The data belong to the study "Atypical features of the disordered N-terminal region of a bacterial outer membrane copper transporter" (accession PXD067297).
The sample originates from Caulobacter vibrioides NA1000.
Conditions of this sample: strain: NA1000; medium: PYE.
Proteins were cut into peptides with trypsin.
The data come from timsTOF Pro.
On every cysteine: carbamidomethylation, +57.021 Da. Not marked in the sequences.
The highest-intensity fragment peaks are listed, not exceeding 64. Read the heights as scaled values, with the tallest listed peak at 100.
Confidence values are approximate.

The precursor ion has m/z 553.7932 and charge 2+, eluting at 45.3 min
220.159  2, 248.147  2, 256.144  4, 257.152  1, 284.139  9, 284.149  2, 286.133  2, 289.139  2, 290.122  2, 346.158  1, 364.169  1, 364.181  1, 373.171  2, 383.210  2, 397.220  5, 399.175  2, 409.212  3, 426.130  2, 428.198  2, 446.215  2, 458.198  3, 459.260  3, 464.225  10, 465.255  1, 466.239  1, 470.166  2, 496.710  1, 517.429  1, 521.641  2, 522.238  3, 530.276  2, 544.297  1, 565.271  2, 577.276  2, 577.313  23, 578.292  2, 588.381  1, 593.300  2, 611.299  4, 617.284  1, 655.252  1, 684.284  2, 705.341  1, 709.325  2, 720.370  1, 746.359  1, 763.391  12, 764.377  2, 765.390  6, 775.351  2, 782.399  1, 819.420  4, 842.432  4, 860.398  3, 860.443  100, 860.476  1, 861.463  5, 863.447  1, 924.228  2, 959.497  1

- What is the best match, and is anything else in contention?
  1. FVPWITGMR	99%

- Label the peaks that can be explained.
  * 256.144 = int(PW-CO)
* 284.139 = int(PW)
* 346.158 = y3-NH3
* 383.210 = int(VPW)
* 397.220 = int(PWI)
* 446.215 = y4-H2O
* 464.225 = y4
* 530.276 = b4
* 577.313 = y5
* 746.359 = y6-NH3
* 763.391 = y6
* 842.432 = y7-H2O
* 860.443 = y7

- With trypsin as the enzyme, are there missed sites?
  The peptide contains none.

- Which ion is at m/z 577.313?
  m/z 577.313 represents y5, namely the last 5 residues (ITGMR), charge 1+.

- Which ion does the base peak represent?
  At m/z 860.443 the ion is y7, which denotes the last 7 residues (PWITGMR), charge 1+.

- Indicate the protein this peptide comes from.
  Coenzyme Q-binding protein (CCNA_01810, A0A0H3C8V5), residues 30 to 38.